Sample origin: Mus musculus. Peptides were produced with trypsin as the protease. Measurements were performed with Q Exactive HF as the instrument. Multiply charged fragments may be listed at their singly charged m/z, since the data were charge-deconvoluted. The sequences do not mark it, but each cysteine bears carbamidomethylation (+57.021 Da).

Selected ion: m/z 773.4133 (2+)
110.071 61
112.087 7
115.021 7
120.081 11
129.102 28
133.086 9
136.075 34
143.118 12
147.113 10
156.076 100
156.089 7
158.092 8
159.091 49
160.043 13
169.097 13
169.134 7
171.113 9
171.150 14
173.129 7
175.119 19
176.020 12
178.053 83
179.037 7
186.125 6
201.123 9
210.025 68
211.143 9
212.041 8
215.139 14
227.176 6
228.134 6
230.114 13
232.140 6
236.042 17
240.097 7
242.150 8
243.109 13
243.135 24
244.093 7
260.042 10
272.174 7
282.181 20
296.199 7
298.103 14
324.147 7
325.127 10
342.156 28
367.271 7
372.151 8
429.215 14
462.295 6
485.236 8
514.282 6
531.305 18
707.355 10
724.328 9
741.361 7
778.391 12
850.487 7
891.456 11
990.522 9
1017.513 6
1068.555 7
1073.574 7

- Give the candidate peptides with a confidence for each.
  LEAQHQALVTLWH
Probability: 99%
Other candidates: n/a

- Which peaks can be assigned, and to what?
  110.071,imm. H
156.076,y1
159.091,imm. W
215.139,a2
243.135,b2
324.147,y2-H2O
342.156,y2
707.355,b6
778.391,b7
891.456,b8
990.522,b9
1073.574,b10-H2O

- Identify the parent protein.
  Plectin (Plec, Q9QXS1), residues 1017 to 1029.

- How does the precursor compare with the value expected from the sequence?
  +1.3 ppm, based on a calculated m/z of 773.4123.